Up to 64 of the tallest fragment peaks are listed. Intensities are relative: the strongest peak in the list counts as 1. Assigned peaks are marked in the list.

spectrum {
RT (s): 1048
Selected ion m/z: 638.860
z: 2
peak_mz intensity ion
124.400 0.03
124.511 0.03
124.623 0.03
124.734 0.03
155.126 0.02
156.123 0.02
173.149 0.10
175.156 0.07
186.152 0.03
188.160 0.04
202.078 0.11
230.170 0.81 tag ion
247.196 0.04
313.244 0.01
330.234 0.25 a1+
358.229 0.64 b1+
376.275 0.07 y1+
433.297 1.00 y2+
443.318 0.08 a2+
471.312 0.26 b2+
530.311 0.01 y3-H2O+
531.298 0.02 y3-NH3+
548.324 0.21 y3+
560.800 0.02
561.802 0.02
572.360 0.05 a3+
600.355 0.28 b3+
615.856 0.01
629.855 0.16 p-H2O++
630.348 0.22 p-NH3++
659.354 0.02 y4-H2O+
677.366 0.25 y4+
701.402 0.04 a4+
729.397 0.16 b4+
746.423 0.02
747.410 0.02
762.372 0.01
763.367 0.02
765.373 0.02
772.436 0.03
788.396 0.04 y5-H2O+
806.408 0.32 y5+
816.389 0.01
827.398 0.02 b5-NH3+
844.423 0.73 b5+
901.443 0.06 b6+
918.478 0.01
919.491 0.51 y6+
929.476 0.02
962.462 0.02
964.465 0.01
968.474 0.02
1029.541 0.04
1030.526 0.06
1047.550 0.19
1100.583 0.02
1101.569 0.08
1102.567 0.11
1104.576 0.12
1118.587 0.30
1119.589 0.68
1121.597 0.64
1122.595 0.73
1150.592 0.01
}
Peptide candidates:
* (+229.16)-QLEEDGK(+229.16) | 0.99
Mods: a TMT 6/10/11-plex tag on the N-terminus and a TMT 6/10/11-plex tag on K7; Molecular formula: C49[13C]8H95N11[15N]2O19; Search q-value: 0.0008; Protein match: Crp/Fnr family transcriptional regulator (EU348_08715, A0A411DLK3); Location: 191-197; Precursor neutral mass: 1275.705 Da; Stretches of unproven order: none

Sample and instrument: The sample originates from Chryseobacterium sp. P567. Recorded for this sample: strain: WX1; material: cells; time: 24 h; medium: doxycycline degradation medium. Protein cleavage by trypsin. Peptides were fragmented with HCD and the spectra were recorded on Orbitrap Exploris 480.